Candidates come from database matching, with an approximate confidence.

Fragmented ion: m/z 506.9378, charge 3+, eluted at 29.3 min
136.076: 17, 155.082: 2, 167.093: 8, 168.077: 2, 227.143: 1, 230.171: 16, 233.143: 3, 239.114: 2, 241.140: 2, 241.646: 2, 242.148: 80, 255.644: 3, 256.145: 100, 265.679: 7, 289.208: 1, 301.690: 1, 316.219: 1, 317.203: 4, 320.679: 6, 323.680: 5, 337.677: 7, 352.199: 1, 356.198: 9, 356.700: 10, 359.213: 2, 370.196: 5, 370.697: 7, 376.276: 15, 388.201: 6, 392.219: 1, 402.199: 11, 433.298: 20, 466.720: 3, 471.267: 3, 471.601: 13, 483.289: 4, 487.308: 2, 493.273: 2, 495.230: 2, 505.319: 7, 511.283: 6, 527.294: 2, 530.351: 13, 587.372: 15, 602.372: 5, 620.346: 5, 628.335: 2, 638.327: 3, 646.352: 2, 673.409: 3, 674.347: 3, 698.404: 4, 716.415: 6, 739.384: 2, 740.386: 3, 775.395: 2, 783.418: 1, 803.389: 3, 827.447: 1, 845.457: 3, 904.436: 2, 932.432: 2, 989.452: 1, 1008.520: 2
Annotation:
376.276	y1
433.298	y2
530.351	y3
265.679	y3²⁺
587.372	y4
716.415	y5
845.457	y6
1008.520	y7
317.203	b1
511.283	b2
256.145	b2²⁺
674.347	b3
337.677	b3²⁺
803.389	b4
402.199	b4²⁺
932.432	b5
466.720	b5²⁺
989.452	b6
495.230	b6²⁺
698.404	y5-H2O
827.447	y6-H2O
493.273	b2-H2O
289.208	a1
483.289	a2
646.352	a3
775.395	a4
904.436	a5
155.082	internal-GP
136.076	immonium Y
230.171	cleaved tag
Leading candidate: [TMT6plex]-SH[Carbamidomethyl]YEEGPGK[TMT6plex]
Assignment confidence: 0.90
Molecular formula: C61[13C]8H105N15[15N]2O21
Share of listed intensity explained: 57%
Cleavages seen: 8 of 8
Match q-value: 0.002
Source protein: Cytochrome c oxidase subunit 7C, mitochondrial (Cox7c, P17665)
Location: 17-25
Taxon: Mus musculus
Precursor neutral mass: 1517.792 Da
Order not fixed by the main ion series: none

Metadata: The sample analysed here came from Mus musculus. Triton X-100 insoluble spinal cord fraction, EasyPep trypsin/Lys-C digestion, TMT labelling, pooled, high-pH reversed-phase fractionation into 8 fractions, 135 min nanoLC gradient, Orbitrap Fusion Lumos, MS2 at 50k resolution. Conditions of this sample: material: spinal cord, Triton X-100 insoluble fraction; extract: 0.5% Triton X-100 insoluble fraction. The protease here was trypsin. MS instrument: Orbitrap Fusion Lumos.